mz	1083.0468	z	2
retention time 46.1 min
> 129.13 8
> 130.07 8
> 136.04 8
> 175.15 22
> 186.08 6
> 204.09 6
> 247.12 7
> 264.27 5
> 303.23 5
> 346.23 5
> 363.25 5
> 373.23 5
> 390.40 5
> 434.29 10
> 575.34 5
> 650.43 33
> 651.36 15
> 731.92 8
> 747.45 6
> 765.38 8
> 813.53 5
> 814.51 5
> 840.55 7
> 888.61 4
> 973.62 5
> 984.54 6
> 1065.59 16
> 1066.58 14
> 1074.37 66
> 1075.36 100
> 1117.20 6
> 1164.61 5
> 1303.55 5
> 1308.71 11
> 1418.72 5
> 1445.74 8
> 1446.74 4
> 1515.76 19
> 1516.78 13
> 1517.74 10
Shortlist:
- GYGIALQHGSPYRDLFSQR: 99%
Modified residues: none
Elemental formula: C97H145N29O28
Mass error: -1.1 ppm
Explained intensity: 56%
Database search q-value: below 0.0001
From protein: Glutamate receptor ionotropic, delta-1 (Grid1, Q61627)
Precursor neutral mass: 2164.079 Da
Order not shown by the fragments: G1-L6, G9-S10, P11-R13, L15-F16
Ion assignments: 175.15 [y(1)], 303.23 [y(2)], 390.40 [y(3)], 650.43 [y(5)], 765.38 [y(6)], 731.92 [y(12)^2+], 575.34 [b(6)], 840.55 [b(8)], 984.54 [b(10)], 1515.76 [b(14)], 747.45 [y(6)-H2O], 1164.61 [y(9)-NH3], 1308.71 [y(11)-NH3], 1445.74 [y(12)-NH3], 204.09 [b(2)-NH3], 363.25 [a(4)], 434.29 [a(5)], 1074.37 [precursor-H2O^2+], 136.04 [imm(Y)], 651.36 [y(5) 13C], 1446.74 [y(12)-NH3 13C], 1516.78 [b(14) 13C]

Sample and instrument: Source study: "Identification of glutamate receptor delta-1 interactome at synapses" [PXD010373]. Material from Mus musculus was analysed. Sample details: strain: Swiss; material: brain synaptic membrane fraction; time: postnatal day 15; extract: immunoprecipitation, on-bead tryptic digest. Digestion enzyme: trypsin. Note that the data were acquired on Orbitrap Fusion Lumos with HCD fragmentation. Fragment m/z values are accurate only to about 0.5.